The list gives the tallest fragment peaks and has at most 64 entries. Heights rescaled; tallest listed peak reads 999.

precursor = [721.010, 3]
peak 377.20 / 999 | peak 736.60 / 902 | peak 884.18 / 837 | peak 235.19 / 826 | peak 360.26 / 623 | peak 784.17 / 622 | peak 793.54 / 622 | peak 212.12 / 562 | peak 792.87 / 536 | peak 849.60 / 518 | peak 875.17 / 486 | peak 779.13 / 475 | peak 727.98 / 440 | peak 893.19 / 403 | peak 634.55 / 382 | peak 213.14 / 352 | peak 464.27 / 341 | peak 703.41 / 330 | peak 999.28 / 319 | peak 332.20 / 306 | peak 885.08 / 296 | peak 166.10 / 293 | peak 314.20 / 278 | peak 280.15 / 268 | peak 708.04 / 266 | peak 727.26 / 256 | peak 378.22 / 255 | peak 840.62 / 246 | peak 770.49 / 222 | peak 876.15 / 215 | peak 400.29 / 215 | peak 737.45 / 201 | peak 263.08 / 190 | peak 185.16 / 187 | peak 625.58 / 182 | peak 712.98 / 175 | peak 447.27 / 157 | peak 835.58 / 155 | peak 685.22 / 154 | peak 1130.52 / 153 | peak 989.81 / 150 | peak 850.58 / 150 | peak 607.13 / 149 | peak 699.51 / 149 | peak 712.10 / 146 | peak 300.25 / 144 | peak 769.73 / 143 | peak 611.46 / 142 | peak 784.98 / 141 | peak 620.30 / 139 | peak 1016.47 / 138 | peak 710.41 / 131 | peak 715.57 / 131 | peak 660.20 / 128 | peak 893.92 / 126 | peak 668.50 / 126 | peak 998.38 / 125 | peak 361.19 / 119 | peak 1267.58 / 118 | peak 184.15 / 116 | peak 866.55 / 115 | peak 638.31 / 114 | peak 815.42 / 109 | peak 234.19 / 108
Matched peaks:
- y1, 166.10
- y2, 280.15
- y3, 377.20
- y4, 464.27
- b2, 235.19
- b9, 1016.47
- b10, 1130.52
- b11, 1267.58
- b11++, 634.55
- b12++, 708.04
- b13++, 736.60
- b14++, 792.87
- b15++, 849.60
- b16++, 893.19
- y2-NH3, 263.08
- b3-H2O, 332.20
- b16-H2O++, 884.18
- b18++ or b9-H2O, 998.38
- y3 M+1, 378.22
Suggested sequence: HPDLSGFFDNHFGLISPNF
Confidence: very high, 99%
Molecular formula: C102H137N25O28
Calculated monoisotopic mass: 2160.0065 Da
Share of listed intensity explained: 43%
Precursor neutral mass: 2160.008 Da
Cleavage: one end was not made by the enzyme

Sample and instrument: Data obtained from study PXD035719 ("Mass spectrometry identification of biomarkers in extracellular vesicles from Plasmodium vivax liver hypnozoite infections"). The sample: material: plasma extracellular vesicles. The digest was prepared with trypsin. Which instrument and fragmentation? Orbitrap Fusion Lumos and HCD. MS2 resolution: low (0.5 m/z tolerance).